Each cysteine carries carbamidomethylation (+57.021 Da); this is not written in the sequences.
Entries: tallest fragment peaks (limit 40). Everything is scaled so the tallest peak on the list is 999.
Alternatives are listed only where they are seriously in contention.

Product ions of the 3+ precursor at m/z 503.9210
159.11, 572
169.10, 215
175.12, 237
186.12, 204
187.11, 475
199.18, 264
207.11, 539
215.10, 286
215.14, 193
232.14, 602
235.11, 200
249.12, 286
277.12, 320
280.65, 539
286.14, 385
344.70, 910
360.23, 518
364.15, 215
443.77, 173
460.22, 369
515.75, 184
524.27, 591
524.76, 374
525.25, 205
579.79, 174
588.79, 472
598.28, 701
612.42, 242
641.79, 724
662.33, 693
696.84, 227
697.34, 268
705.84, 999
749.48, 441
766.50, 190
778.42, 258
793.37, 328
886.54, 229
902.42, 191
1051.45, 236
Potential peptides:
1. VSFEMLDGRDGRK - 0.99
Molecular formula: C63H104N20O21S
Theoretical neutral mass: 1508.7406 Da
Bonds covered: 6 of 12
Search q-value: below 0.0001
Taxon: Ruegeria pomeroyi
Order not shown by the fragments: M5-D7, G8-D10, G11-K13
Peaks accounted for:
a2: 159.11
b2-H2O: 169.10
b2: 187.11
internal-SF-CO: 207.11
internal-SF: 235.11
internal-FE-CO: 249.12
internal-FE: 277.12
internal-LDG: 286.14
y6^2: 344.70
y3: 360.23
internal-SFE: 364.15
y9^2: 524.27
y10-H2O^2: 579.79
y10^2: 588.79
y11^2: 662.33
y12-H2O^2: 696.84
y12-NH3^2: 697.34
y12^2: 705.84

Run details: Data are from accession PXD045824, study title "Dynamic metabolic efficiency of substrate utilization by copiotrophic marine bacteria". Organisms in this study: Alteromonas macleodii and Ruegeria pomeroyi DSS-3. Conditions of this sample: strain: DSS-3; material: cells; medium: glucose + acetate. Proteins were digested with trypsin. The experiment used Orbitrap Fusion as its mass spectrometer.